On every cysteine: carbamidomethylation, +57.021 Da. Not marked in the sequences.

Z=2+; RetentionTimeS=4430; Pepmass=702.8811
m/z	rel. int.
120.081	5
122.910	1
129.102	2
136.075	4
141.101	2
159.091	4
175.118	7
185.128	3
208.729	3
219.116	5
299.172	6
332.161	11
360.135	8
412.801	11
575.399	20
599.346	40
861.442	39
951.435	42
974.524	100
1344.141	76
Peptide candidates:
1. LAM(ox)VLFDVPDIR (0.99)
Modifications: oxidation on M3; Monoisotopic mass: 1403.7483 Da; Backbone bonds with an ion: 6 of 11; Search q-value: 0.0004; Species: Chlamydomonas reinhardtii; Observed mass: 1403.748 Da; Residues the ladder does not order: L1-A2, F6-D7, V8-I11
Peak identities:
175.118 → y1
599.346 → y5
861.442 → y7
974.524 → y8
185.128 → b2
332.161 → b3
120.081 → imm(F)

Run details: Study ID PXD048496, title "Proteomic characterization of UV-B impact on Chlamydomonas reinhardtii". Sample organism: Chlamydomonas reinhardtii. The sample: material: cells, membrane-enriched pellet; treatment: UV-B; time: 16 h; medium: High Salt Medium. Digested with trypsin. The instrument used was Q Exactive HF.